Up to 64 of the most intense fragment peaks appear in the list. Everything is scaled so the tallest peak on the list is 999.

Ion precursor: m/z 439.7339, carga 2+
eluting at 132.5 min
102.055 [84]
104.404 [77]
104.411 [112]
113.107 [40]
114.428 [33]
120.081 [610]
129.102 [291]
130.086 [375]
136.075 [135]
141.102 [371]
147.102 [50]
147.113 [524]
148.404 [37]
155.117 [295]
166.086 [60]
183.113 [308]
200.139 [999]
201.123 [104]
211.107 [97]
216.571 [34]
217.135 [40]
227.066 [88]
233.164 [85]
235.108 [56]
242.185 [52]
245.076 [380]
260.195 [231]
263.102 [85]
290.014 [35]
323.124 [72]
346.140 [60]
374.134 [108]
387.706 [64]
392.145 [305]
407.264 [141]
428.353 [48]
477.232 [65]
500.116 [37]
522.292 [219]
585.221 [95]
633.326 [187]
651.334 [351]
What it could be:
  NIEDFIK	99%
Mods: none
Calculated monoisotopic mass: 877.4545 Da
Matched intensity: 70%
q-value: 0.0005
From protein: Tripartite tricarboxylate transporter family receptor (L490_1740, A0ABR4RDL2)
Precursor neutral mass: 877.453 Da
Ion assignments:
y1 147.113
y2 260.195
y3 407.264
y4 522.292
y5 651.334
y1-H2O 129.102
y1-NH3 130.086
y2-H2O 242.185
y5-H2O 633.326
b2-NH3 211.107
a2 200.139
int. ED-H2O 227.066
int. DF-CO 235.108
int. ED 245.076
int. DF 263.102
int. EDF-H2O 374.134
int. EDF 392.145
imm. E 102.055
imm. F 120.081

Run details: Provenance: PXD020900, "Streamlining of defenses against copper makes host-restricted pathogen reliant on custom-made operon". Derived from Bordetella bronchiseptica. The proteins had been digested by trypsin. For these measurements the instrument was Q Exactive.